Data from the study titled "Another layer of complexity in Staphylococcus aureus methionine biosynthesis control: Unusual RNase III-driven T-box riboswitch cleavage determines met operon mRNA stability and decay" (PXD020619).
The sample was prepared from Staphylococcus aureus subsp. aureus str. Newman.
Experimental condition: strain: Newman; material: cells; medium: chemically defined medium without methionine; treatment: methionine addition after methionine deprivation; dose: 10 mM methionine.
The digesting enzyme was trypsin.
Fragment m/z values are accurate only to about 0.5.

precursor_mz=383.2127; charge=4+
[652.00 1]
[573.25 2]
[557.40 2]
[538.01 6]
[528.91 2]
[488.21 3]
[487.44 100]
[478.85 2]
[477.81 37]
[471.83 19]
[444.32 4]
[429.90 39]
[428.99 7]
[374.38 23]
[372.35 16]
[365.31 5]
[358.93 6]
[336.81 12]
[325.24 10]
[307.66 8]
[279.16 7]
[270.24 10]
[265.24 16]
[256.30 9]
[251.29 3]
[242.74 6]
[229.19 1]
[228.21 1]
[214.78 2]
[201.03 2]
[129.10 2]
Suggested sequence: VKDLTDDELGRIR [confident]
Formula: C64H112N20O23
Calculated mass: 1528.8209 Da
Precursor mass error: +0.5 ppm
Explained intensity: 77%
Backbone bonds with an ion: 9 of 12
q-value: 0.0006
Protein: Small ribosomal subunit protein uS13 (rpsM, A6QJ68)
Protein positions: 45-57
Protein's organism: Staphylococcus aureus
Residues whose order the peaks leave open: D3-L4, R11-R13
Fragment annotation:
[652.00 1] <?>
[573.25 2] <?>
[557.40 2] <b5>
[538.01 6] <y9++>
[528.91 2] <?>
[488.21 3] <?>
[487.44 100] <y8++>
[478.85 2] <?>
[477.81 37] <y12+++>
[471.83 19] <y12-H2O+++>
[444.32 4] <y3>
[429.90 39] <y7++>
[428.99 7] <?>
[374.38 23] <?>
[372.35 16] <y6++>
[365.31 5] <?>
[358.93 6] <y9+++>
[336.81 12] <b6++>
[325.24 10] <b3-H2O or y8+++>
[307.66 8] <y5++>
[279.16 7] <b5++>
[270.24 10] <y2-H2O>
[265.24 16] <?>
[256.30 9] <?>
[251.29 3] <y4++>
[242.74 6] <?>
[229.19 1] <?>
[228.21 1] <b2>
[214.78 2] <?>
[201.03 2] <?>
[129.10 2] <?>